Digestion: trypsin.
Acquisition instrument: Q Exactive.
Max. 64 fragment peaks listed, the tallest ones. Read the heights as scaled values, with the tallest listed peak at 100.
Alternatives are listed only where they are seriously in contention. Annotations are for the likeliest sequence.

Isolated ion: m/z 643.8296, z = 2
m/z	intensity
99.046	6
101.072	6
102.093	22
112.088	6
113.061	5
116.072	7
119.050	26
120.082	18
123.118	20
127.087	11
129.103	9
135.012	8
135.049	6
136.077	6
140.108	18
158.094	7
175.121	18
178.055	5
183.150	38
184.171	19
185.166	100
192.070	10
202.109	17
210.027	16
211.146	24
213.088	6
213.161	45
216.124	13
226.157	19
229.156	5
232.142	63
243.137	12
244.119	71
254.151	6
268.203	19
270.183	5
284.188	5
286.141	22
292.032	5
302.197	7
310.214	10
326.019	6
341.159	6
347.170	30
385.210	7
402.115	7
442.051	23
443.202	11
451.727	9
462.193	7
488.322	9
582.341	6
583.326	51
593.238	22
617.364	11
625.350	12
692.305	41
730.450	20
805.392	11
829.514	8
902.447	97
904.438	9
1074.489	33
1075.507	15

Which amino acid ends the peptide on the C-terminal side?
Arginine (R)

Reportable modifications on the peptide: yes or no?
No modification to report.

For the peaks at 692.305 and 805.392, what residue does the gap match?
The observed gap, 113.087, agrees with the residue mass of leucine or isoleucine (L/I), 113.084.

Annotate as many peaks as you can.
175.121: y1 +R, 232.142: y2 +G, 347.170: y3 +D, 462.193: y4 +D, 593.238: y5 +M, 692.305: y6 +V, 805.392: y7 +I, 902.447: y8 +P, 451.727: y8++, 1074.489: y10 +GD, 213.161: b2 +VL, 270.183: b3 +G, 385.210: b4 +D, 158.094: y1-NH3, 185.166: a2, 183.150: internal PI-CO, 211.146: internal PI, 213.088: internal DP, 286.141: internal LGD, 310.214: internal PIV, 112.088: imm R-NH3

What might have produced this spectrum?
  VLGDPIVMDDGR, firm